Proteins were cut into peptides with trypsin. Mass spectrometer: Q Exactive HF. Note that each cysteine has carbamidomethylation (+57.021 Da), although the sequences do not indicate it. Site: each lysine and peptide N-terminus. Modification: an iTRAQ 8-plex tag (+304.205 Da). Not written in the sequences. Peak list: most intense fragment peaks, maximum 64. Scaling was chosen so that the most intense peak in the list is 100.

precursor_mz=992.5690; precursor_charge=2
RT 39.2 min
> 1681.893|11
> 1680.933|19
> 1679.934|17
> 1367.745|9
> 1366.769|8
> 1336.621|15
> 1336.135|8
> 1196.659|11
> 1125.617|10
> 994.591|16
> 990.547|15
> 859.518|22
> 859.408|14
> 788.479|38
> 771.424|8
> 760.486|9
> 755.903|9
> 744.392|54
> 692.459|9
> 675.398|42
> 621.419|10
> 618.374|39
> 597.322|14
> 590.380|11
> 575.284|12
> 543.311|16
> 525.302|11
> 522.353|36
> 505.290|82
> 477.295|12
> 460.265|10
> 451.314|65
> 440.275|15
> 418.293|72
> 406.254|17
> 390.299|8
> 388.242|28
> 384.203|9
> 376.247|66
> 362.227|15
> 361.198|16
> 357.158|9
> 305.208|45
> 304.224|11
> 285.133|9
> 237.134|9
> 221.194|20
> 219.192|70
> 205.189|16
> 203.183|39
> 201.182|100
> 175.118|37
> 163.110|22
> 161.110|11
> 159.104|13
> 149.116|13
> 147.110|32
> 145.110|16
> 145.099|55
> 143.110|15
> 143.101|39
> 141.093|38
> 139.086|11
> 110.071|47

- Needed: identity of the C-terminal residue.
  K, lysine.

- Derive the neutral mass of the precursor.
  1983.123 Da [(m/z − 1.00728) × 2].

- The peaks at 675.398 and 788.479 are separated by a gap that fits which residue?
  The spacing comes out at 113.081. That corresponds to leucine or isoleucine (L/I), residue mass 113.084.

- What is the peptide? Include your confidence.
  AEIGIAMGSGTAVAK 99%

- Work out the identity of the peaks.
  b1 376.247, y1 451.314, a2 477.295, b2 505.290, y2 522.353, a3 590.380, b3 618.374, y3 621.419, b4 675.398, y4 692.459, a5 760.486, b5 788.479, b6 859.518, b7 990.547, y8 994.591, y9 1125.617, y10 1196.659, y12 1366.769

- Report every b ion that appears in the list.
  b1, b2, b3, b4, b5, b6 and b7.